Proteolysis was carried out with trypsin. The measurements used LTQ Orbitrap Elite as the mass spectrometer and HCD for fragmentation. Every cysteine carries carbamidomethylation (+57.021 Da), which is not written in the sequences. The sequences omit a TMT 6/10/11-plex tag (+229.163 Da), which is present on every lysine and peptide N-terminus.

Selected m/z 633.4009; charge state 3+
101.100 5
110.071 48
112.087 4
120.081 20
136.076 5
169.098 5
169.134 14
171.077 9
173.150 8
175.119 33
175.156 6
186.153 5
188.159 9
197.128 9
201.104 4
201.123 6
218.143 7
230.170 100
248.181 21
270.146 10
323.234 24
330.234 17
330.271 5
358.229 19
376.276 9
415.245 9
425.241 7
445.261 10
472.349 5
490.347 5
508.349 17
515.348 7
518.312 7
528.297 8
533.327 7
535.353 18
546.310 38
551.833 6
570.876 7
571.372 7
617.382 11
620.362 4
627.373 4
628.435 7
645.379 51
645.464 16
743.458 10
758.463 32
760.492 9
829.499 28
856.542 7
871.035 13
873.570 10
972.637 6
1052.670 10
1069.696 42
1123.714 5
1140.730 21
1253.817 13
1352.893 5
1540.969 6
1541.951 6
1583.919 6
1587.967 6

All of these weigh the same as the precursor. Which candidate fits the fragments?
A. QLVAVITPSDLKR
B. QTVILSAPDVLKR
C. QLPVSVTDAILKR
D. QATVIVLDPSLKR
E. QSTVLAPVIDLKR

Answer: E, QSTVLAPVIDLKR. Compare the matched b and y ions: 6 for A, 5 for B, 5 for C, 5 for D and 19 for E.

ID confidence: 0.99
Peak labels:
112.09,immonium R-NH3
169.10,internal AP
169.13,internal PV-CO
175.12,y1
197.13,internal PV
201.12,internal TV
230.17,whole tag
323.23,y3 2+
330.23,a1
358.23,b1
425.24,internal PVID
445.26,b2
515.35,y2-NH3
518.31,a3
528.30,b3-H2O
535.35,y7 2+
546.31,b3
570.88,y8 2+
571.37,y8 2+ 13C
617.38,a4
627.37,b4-H2O
628.44,y3-NH3
645.38,b4
645.46,y3
743.46,y4-NH3
758.46,b5
760.49,y4
829.50,b6
856.54,y5-NH3
873.57,y5
972.64,y6
1052.67,y7-NH3
1069.70,y7
1123.71,y8-NH3
1140.73,y8
1253.82,y9
1352.89,y10
1540.97,y12